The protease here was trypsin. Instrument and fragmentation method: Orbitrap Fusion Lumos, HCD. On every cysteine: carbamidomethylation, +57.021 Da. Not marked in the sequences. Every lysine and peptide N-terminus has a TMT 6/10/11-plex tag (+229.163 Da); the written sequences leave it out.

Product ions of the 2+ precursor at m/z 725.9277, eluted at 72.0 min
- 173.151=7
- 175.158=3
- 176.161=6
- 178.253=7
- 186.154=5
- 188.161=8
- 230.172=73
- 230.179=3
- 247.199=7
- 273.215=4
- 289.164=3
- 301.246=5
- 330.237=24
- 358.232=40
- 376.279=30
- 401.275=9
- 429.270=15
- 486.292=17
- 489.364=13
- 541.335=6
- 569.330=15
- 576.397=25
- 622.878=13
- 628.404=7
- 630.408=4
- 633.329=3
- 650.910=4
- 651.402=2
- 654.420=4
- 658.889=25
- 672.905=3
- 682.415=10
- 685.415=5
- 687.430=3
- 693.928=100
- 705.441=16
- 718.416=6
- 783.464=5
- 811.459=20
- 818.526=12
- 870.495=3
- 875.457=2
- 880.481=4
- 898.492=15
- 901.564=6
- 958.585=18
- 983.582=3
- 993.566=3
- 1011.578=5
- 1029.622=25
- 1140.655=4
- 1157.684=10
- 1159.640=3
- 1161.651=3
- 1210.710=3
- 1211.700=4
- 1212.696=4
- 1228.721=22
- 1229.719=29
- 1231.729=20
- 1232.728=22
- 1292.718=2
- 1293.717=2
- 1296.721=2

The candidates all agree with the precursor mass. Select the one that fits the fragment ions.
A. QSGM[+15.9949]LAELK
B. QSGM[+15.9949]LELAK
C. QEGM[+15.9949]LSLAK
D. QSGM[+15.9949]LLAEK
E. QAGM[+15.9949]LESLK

The answer is QAGM[+15.9949]LESLK, option E. Tally of matched b and y ions: 3 for A, 2 for B, 2 for C, 2 for D and 10 for E.

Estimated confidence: 0.99
Ions assigned:
376.279,y1
489.364,y2
576.397,y3
705.441,y4
818.526,y5
358.232,b1
429.270,b2
486.292,b3
633.329,b4
875.457,b6
687.430,y4-H2O
901.564,y6-CH4SO
958.585,y7-CH4SO
1029.622,y8-CH4SO
569.330,b4-CH4SO
682.415,b5-CH4SO
811.459,b6-CH4SO
898.492,b7-CH4SO
1011.578,b8-CH4SO
330.237,a1
401.275,a2
693.928,p-CH4SO++
230.172,intact tag